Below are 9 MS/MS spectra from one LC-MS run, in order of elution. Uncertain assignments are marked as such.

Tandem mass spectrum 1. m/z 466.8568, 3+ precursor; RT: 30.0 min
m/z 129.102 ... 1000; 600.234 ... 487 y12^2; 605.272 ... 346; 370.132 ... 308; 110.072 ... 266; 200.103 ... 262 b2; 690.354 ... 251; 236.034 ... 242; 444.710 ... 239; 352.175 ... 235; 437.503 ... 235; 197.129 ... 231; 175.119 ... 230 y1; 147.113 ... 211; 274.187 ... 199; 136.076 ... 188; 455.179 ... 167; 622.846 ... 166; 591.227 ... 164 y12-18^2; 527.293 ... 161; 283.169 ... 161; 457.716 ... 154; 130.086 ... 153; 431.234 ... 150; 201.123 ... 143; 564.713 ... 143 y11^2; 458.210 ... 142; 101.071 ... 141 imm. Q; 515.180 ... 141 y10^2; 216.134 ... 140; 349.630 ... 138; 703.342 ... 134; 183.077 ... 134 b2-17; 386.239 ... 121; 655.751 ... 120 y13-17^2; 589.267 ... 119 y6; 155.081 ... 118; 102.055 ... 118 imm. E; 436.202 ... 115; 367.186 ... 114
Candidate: AQAVSEDAGGNEGR, carrying a calcium ion in place of two protons (+37.947 Da) at an undetermined site
ID confidence: 0.40
Close rivals: something unlisted (confidence 0.60)

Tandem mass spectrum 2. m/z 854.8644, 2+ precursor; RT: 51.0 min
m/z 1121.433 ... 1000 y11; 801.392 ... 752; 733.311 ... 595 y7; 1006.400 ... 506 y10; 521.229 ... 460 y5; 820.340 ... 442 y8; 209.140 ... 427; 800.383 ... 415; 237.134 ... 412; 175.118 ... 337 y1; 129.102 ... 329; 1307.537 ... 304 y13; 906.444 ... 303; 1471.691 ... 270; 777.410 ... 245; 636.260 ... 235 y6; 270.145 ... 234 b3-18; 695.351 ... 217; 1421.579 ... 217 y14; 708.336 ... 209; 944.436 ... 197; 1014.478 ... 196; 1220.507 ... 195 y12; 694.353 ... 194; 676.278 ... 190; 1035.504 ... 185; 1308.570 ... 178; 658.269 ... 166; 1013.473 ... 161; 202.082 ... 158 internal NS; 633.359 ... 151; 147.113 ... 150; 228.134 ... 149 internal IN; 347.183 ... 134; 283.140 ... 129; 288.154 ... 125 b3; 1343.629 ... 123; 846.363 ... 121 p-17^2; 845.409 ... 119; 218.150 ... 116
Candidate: SSINSVDGESPN(+0.98)GSSDR
ID confidence: 0.99
Mass error: -2.4 ppm | Explained intensity: 46% | Species: Homo sapiens | Residues whose order the peaks leave open: S1-I3, G8-E9, G13-D16

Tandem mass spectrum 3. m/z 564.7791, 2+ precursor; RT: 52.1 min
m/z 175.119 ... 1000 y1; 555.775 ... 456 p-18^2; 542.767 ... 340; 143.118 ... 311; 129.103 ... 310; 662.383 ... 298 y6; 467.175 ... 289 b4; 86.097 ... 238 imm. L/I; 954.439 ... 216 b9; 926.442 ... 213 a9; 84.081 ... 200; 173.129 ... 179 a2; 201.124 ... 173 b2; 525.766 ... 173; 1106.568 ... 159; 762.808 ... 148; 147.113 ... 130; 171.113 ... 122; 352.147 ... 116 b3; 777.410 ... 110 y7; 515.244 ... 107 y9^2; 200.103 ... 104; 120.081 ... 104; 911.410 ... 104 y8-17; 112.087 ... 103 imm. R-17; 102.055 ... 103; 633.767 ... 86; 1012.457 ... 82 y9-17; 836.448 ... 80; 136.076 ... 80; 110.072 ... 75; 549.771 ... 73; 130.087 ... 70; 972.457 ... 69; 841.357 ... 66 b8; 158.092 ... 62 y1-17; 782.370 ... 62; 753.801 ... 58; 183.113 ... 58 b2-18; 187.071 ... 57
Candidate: VTEDTSSVLR, carrying a sodium ion in place of a proton (+21.982 Da) at an undetermined site
ID confidence: 0.90
Species: Homo sapiens

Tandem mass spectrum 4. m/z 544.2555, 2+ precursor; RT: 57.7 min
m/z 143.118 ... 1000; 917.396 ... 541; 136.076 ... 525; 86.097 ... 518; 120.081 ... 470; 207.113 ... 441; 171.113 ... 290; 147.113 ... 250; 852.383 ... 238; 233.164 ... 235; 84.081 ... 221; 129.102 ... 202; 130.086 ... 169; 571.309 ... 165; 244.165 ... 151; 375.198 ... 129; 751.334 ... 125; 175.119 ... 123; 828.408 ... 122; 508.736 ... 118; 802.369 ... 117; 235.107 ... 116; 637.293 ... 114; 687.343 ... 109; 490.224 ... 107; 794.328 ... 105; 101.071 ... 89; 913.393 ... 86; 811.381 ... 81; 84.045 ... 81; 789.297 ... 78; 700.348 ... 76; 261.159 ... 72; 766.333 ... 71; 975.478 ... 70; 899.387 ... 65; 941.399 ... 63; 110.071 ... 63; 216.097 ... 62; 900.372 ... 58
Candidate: none found

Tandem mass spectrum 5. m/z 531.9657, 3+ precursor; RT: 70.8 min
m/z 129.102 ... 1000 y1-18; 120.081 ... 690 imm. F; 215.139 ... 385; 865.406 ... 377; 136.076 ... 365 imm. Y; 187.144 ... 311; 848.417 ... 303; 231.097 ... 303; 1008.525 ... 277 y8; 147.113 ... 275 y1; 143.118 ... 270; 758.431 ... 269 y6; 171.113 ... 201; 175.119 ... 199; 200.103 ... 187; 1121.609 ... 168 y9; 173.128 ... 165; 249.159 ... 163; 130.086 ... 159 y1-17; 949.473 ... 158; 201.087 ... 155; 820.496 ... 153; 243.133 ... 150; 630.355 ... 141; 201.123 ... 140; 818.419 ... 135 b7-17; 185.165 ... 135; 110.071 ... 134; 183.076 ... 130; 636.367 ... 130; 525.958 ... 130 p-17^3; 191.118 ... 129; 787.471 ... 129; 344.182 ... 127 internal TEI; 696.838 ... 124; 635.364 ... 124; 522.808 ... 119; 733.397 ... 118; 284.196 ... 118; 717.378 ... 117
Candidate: KTEIISYPRPNFK isolated at M+1
ID confidence: 0.85
Close rivals: something unlisted (confidence 0.15)
Explained intensity: 41% | Species: Homo sapiens | Residues whose order the peaks leave open: K1-I4, S6-Y7, P8-F12

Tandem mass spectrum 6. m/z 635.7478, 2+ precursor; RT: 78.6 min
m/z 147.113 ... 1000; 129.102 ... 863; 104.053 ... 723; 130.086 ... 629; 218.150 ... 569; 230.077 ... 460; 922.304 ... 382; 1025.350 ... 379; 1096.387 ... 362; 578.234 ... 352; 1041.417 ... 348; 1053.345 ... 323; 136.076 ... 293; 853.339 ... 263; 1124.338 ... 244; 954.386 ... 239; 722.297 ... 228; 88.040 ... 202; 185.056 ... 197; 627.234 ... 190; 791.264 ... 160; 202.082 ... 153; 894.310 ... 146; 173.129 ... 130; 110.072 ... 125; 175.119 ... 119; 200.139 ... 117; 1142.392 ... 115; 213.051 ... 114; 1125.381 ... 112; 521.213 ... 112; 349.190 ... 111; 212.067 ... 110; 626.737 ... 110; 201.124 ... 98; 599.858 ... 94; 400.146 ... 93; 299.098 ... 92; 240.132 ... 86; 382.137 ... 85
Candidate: no confident match

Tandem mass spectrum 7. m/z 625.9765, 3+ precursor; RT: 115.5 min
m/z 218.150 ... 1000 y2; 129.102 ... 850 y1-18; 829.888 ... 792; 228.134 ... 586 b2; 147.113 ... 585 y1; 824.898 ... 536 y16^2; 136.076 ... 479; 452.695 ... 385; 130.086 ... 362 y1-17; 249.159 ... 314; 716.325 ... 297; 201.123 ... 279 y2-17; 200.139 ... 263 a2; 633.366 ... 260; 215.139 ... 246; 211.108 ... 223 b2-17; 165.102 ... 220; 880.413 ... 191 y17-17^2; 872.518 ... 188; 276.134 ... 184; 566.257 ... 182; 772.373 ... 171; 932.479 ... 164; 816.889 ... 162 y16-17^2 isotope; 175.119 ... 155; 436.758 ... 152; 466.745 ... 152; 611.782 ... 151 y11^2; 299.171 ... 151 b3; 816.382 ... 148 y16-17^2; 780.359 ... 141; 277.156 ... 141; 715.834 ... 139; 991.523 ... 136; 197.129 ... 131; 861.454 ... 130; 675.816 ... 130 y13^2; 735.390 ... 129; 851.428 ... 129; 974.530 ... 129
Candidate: VQANLGAPDINIEGLDAK + a calcium ion in place of two protons (+37.947 Da) (site open)
ID confidence: 0.40
Close rivals: something unlisted (confidence 0.60)

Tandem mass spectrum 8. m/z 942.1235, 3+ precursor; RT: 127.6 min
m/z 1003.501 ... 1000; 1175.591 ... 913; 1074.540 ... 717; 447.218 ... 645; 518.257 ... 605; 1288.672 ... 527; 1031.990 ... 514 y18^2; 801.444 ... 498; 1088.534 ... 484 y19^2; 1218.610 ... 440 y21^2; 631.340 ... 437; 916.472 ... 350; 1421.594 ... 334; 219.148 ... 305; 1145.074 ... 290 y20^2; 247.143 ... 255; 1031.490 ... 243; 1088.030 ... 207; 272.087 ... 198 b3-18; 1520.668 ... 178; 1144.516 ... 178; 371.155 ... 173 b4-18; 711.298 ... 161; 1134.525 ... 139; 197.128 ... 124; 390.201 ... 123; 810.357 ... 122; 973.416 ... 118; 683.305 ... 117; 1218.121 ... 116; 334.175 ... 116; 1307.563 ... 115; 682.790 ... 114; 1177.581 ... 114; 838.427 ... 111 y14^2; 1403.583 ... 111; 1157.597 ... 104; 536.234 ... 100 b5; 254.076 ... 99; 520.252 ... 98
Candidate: DSSVFILGNTDRPDASAVYLHDFQ(+0.98)R
ID confidence: 0.20
Close rivals: DSSVFILGN(+0.98)TDRPDASAVYLHDFQR (confidence 0.15); something unlisted (confidence 0.65)

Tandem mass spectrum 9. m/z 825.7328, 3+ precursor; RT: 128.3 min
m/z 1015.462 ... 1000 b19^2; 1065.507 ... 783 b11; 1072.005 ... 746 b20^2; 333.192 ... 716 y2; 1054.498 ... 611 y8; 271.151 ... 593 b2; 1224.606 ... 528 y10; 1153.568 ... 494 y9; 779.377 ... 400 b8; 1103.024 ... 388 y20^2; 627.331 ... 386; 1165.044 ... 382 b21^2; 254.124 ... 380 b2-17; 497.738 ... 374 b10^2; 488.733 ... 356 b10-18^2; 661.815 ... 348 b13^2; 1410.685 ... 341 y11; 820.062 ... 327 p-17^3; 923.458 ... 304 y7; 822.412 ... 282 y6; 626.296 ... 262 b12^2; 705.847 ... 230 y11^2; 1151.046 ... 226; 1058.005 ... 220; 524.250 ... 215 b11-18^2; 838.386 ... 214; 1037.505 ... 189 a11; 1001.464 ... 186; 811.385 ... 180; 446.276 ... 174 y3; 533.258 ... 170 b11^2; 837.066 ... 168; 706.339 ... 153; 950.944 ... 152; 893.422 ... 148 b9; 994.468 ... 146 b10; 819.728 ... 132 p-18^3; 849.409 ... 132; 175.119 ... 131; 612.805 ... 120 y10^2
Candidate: NRPPGAADNTAWAVMTPQELWK + a sodium ion in place of a proton (+21.982 Da) (site open)
ID confidence: 0.90

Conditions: The study's record names Homo sapiens and Mus musculus. Digestion: trypsin. Instrument: Q Exactive.